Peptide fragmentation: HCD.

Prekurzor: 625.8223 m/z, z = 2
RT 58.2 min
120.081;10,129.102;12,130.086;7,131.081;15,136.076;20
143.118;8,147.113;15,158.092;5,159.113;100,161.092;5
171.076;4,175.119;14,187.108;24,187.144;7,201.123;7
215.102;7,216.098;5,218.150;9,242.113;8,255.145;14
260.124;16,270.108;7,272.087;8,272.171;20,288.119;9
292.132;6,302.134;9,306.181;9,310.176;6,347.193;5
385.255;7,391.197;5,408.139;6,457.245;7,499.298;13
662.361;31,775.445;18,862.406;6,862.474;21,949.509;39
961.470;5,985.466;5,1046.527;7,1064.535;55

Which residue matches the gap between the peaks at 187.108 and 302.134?
Observed 115.026, residue mass 115.027, matched to aspartate (D).

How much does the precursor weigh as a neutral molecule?
1249.630 Da, where the mass equals 2 times (m/z − 1.00728).

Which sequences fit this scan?
1) SVDSSLYNLPR, probability 99%

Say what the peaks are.
175.12 (y1), 272.17 (y2), 385.26 (y3), 499.30 (y4), 662.36 (y5), 775.45 (y6), 862.47 (y7), 949.51 (y8), 1064.54 (y9), 187.11 (b2), 302.13 (b3), 158.09 (y1-NH3), 255.15 (y2-NH3), 1046.53 (y9-H2O), 961.47 (b9-H2O), 159.11 (a2), 201.12 (int SL), 215.10 (int VD), 391.20 (int LYN), 136.08 (immonium Y)

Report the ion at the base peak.
mz=159.113; ion=a2; description=the first 2 residues (SV), charge 1+, minus CO

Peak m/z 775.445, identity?
m/z 775.445 is identified as y6, representing the last 6 residues (LYNLPR), charge 1+.

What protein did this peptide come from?
GRB2-associated-binding protein 1 (GAB1, Q13480), residues 253 to 263.